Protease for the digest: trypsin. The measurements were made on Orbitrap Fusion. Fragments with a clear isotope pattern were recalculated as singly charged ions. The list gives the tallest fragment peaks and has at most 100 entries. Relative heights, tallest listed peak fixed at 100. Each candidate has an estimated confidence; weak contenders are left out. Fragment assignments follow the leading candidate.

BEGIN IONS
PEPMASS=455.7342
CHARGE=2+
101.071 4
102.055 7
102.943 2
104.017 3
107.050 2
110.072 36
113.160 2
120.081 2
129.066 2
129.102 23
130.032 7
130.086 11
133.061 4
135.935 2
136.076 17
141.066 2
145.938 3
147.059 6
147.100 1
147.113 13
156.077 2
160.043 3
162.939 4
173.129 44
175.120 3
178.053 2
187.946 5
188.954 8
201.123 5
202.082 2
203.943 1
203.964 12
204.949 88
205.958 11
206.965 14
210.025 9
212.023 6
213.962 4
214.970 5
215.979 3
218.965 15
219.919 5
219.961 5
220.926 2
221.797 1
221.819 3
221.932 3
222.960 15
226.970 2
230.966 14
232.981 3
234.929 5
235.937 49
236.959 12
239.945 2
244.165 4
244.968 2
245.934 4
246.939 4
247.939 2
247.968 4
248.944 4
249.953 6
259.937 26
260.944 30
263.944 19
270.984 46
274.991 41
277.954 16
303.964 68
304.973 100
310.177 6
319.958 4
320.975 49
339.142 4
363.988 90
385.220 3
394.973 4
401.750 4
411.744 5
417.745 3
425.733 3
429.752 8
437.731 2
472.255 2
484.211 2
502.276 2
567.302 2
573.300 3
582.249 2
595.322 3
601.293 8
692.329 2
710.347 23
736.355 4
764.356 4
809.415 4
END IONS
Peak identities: 147.113 [y1]; 310.177 [y2]; 595.322 [y4]; 710.347 [y5]; 809.415 [y6]; 201.123 [b2]; 472.255 [b4]; 601.293 [b5]; 764.356 [b6]; 129.102 [y1-H2O]; 130.086 [y1-NH3]; 692.329 [y5-H2O]; 173.129 [a2]; 573.300 [a5]; 102.055 [E immonium]; 136.076 [Y immonium]
Likeliest peptide: TVDREYK [fairly high]
Mods: none
Bonds covered: 6 of 6
Observed mass: 909.454 Da